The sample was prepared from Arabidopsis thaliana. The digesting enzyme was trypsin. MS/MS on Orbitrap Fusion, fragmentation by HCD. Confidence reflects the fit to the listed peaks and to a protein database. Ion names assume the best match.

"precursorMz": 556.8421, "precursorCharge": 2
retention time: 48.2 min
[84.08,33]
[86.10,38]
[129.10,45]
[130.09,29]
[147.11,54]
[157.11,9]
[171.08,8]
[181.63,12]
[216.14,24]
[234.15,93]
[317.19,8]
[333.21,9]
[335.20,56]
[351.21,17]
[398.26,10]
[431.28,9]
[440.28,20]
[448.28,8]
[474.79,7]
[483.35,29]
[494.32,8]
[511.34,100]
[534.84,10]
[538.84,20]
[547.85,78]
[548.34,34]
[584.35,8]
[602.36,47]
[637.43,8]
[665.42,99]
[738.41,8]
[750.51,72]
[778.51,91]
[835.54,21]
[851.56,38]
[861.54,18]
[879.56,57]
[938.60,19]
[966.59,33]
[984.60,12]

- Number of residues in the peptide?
  Residue count: 11.

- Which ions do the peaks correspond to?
  84.08 immonium K-NH3 | 86.10 immonium L/I | 129.10 y1-H2O | 130.09 y1-NH3 | 147.11 y1 | 216.14 y2-H2O | 234.15 y2 | 317.19 y3-H2O | 333.21 b7^2+ | 335.20 y3 | 398.26 b4 | 431.28 b9-H2O^2+ | 440.28 b9^2+ | 448.28 y4 | 474.79 b10-H2O^2+ | 483.35 a5 | 494.32 b5-NH3 | 511.34 b5 | 547.85 p-H2O^2+ | 548.34 p-NH3^2+ | 584.35 y6-H2O | 602.36 y6 | 637.43 a7 | 665.42 b7 | 750.51 a8 | 778.51 b8 | 851.56 a9 | 861.54 b9-H2O | 879.56 b9 | 938.60 a10 | 966.59 b10

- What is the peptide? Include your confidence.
  RLGALPGLTSK
Est. probability: 99%

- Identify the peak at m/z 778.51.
  m/z 778.51 = b8; the first 8 residues (RLGALPGL), charge 1+.

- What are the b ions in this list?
  b4, b5, b7, b8, b9 and b10.

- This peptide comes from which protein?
  Small ribosomal subunit protein uS4c (rps4, P56799), residues 14 to 24.